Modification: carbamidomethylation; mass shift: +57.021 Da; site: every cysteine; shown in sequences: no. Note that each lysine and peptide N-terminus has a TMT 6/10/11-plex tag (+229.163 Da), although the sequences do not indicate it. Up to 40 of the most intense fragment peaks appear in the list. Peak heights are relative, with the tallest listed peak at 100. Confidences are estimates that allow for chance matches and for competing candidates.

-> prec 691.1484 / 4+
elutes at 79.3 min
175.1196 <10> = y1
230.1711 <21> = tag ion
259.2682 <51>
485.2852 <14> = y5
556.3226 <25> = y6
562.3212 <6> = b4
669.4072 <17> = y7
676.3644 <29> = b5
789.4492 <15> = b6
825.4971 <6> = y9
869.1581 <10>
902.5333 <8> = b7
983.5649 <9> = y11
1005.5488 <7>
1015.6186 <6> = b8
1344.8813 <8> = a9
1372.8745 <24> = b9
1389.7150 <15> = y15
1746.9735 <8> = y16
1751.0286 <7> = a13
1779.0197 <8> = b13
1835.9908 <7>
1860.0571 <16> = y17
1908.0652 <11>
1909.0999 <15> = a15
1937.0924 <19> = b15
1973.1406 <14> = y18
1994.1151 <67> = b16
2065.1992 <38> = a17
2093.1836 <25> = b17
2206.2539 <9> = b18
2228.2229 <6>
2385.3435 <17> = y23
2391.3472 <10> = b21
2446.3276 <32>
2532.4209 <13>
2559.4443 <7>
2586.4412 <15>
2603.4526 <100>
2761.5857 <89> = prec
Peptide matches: {"FGAGNILLKPASEGTGVIAGGPVR with a sodium ion in place of a proton (+21.982 Da); the site is not settled": "strong"}
Source protein: Small ribosomal subunit protein uS5 (rpsE, P21467)
Measured neutral mass: 2760.564 Da

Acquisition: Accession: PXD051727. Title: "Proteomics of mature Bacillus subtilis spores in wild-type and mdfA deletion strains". Sampled organism(s): Bacillus subtilis PY79. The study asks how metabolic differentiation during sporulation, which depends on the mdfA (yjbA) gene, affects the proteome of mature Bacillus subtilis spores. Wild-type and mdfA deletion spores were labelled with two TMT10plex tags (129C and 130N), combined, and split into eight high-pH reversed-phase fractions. Sample conditions: strain: PY79; material: mature spores; extract: high pH reversed-phase peptide fraction; fraction: 8. Enzymatic digestion was performed using trypsin. Mass spectrometer used: Orbitrap Fusion.